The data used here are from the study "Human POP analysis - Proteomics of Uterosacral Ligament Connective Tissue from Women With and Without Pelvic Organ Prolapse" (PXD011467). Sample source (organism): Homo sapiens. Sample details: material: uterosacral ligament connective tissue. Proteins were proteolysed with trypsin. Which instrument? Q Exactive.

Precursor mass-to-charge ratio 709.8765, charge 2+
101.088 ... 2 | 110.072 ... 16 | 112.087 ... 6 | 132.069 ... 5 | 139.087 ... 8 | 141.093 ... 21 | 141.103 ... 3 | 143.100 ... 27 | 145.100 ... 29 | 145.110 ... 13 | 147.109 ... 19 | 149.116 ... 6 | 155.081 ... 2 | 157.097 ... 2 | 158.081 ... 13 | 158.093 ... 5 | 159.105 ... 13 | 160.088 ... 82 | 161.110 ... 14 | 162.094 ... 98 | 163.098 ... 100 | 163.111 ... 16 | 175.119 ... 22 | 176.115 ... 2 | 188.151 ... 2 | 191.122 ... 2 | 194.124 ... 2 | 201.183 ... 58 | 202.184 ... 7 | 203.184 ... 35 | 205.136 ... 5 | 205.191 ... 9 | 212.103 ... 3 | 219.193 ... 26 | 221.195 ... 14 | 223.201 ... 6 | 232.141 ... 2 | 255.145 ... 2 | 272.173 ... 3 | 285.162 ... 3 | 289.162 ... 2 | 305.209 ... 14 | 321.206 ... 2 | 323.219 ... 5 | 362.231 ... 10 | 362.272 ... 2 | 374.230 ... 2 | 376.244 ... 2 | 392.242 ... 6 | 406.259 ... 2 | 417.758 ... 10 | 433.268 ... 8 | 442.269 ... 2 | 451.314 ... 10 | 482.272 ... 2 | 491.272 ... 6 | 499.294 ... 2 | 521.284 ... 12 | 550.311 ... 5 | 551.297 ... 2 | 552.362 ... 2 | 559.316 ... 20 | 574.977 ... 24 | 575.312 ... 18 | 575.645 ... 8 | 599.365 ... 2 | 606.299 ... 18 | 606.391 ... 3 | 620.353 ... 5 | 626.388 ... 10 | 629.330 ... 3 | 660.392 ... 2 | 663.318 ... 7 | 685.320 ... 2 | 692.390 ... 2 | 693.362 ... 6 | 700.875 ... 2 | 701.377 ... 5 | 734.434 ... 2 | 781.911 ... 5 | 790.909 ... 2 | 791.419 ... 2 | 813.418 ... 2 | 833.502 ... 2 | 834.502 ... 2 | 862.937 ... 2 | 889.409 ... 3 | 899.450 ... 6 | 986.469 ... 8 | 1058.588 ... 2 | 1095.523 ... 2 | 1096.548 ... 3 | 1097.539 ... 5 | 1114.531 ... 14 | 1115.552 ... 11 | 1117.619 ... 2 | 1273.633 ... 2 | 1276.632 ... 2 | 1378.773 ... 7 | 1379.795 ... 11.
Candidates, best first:
1. [iTRAQ8plex]-QSTIVC[Carbamidomethyl]HNR, 90%
Formula: C51[13C]7H99N20[15N]O18S
Mass error: -1.3 ppm
Intensity explained: 8%
Cleavages seen: 6 of 8
From protein: DNA damage-binding protein 1 (DDB1, Q16531)
Species: Homo sapiens
Stretches of unproven order: T3-I4, C6-H7
Fragment annotation: y1 175.119; y2 289.162; y5 685.320; y7 899.450; b1 433.268; b4 734.434; b5 833.502; y1-NH3 158.093; parent-H2O++ 700.875; imm. H 110.072; imm. R-NH3 112.087; whole tag 305.209